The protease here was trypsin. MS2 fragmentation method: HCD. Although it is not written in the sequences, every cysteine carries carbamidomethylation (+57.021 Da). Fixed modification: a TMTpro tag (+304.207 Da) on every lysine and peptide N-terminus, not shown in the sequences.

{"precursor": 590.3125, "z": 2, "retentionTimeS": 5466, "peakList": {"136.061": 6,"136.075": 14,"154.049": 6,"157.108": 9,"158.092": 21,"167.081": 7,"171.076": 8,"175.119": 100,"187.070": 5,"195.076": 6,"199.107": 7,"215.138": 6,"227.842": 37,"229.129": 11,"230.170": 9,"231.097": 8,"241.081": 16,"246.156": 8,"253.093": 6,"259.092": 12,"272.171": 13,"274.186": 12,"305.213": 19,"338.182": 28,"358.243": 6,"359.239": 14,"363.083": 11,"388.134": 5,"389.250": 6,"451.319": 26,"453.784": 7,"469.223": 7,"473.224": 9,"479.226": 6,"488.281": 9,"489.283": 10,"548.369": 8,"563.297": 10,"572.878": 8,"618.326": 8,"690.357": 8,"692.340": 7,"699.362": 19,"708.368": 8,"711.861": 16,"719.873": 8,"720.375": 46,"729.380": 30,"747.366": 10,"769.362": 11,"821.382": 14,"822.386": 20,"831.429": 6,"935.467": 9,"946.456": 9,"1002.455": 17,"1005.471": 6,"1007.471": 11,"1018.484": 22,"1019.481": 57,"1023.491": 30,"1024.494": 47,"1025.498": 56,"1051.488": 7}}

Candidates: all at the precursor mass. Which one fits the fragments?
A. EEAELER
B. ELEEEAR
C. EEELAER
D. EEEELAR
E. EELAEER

Answer: D
Matched b and y ions stand at 2 for A, 2 for B, 4 for C, 7 for D and 2 for E.

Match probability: 0.99
Annotation:
  157.108 y1-H2O
  158.092 y1-NH3
  175.119 y1
  229.129 y2-NH3
  246.156 y2
  305.213 intact tag
  359.239 y3
  488.281 y4
  563.297 b2
  692.340 b3
  821.382 b4